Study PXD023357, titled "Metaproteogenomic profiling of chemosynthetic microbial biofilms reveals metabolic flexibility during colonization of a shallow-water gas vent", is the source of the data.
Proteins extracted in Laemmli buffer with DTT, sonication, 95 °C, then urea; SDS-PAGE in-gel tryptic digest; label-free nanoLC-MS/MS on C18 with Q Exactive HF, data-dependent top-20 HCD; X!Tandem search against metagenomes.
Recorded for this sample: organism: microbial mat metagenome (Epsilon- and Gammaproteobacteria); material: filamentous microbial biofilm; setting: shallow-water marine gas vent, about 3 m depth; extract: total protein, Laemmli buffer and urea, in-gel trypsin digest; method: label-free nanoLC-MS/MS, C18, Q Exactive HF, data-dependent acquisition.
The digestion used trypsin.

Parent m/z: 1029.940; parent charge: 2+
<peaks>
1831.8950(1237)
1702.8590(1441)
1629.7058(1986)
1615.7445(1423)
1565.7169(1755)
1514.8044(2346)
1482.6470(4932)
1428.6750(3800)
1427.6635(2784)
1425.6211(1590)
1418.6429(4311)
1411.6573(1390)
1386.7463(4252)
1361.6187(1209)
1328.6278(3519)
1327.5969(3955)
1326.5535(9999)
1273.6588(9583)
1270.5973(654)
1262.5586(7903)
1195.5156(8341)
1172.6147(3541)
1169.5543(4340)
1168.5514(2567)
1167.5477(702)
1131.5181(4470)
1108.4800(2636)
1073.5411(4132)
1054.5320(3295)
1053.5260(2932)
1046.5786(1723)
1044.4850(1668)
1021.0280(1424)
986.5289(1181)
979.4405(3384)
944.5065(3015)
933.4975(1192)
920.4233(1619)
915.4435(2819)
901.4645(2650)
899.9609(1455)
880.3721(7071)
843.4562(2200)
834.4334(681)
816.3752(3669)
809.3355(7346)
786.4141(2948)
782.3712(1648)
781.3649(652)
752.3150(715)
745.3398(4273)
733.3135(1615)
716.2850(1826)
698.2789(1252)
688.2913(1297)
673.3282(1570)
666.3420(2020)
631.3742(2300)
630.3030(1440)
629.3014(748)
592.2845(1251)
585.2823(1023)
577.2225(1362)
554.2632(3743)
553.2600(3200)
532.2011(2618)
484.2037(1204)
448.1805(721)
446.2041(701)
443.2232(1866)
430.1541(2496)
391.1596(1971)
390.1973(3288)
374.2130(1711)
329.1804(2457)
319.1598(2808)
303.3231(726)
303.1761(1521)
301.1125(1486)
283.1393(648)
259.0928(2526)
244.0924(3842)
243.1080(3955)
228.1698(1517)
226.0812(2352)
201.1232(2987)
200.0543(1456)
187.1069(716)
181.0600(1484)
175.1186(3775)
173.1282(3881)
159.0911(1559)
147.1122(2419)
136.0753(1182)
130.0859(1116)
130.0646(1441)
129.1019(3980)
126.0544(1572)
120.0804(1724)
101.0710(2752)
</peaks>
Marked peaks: 1326.5535 = y_13+; 1195.5156 = y_12+; 1262.5586 = y_13-CH4SO+; 809.3355 = y_8+; 880.3721 = y_9+; 1482.6470 = y_15+; 1131.5181 = y_12-CH4SO+; 1418.6429 = y_15-CH4SO+; 745.3398 = y_8-CH4SO+; 175.1186 = y_1+; 816.3752 = y_9-CH4SO+; 979.4405 = y_10+; 915.4435 = y_10-CH4SO+; 1108.4800 = y_11+; 430.1541 = b_4+; 1629.7058 = y_16+; 391.1596 = internal NEF; 716.2850 = b_7-NH3+; 1565.7169 = y_16-CH4SO+; 120.0804 = imm F; 374.2130 = y_4+; 1044.4850 = y_11-CH4SO+; 733.3135 = b_7+; 1425.6211 = y_14+; 303.1761 = y_3+; 301.1125 = b_3+; 577.2225 = b_5+; 592.2845 = y_6+; 1361.6187 = y_14-CH4SO+; 448.1805 = internal NEFG; 752.3150 = y_7+
Suggested sequence: GENEFGVMSEVAGC(cam)AM(ox)AGAR
Match probability: 99%
Modified residues: carbamidomethylation on C14 and oxidation on M16; Formula: C82H131N25O31S3; Share of listed intensity explained: 39%; Bond coverage: 15 of 19; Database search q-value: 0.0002; Order not shown by the fragments: G1-N3, A15-M16, G18-A19